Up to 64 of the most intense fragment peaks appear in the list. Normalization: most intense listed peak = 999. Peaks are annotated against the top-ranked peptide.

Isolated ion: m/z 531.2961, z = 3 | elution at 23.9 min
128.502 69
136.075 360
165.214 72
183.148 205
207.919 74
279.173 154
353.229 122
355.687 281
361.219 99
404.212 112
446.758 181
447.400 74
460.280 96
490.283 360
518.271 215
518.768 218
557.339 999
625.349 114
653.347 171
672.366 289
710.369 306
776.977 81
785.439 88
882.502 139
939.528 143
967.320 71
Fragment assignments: 361.219 = y3+ +VSR, 460.280 = y4+ +V, 557.339 = y5+ +P, 279.173 = y5++, 672.366 = y6+ +D, 785.439 = y7+ +I, 882.502 = y8+ +P, 939.528 = y9+ +G, 353.229 = b3+ +RPV, 490.283 = b4+ +H, 653.347 = b5+ +Y, 710.369 = b6+ +G, 355.687 = b6++, 404.212 = b7++ +P, 518.271 = b9++ +ID, 136.075 = imm Y, 518.768 = b9++ iso1
Candidate: RPVHYGPIDPVVSR
Match probability: 99%
Alternatives: n/a
PTMs: none | Molecular formula: C72H114N22O19 | Calculated mass: 1590.8631 Da | Mass error: +2.1 ppm | Explained intensity: 82% | Order not shown by the fragments: R1-V3, V12-R14

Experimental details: Digestion of the proteins employed trypsin. How were the spectra acquired? On Orbitrap Exploris 480, using HCD.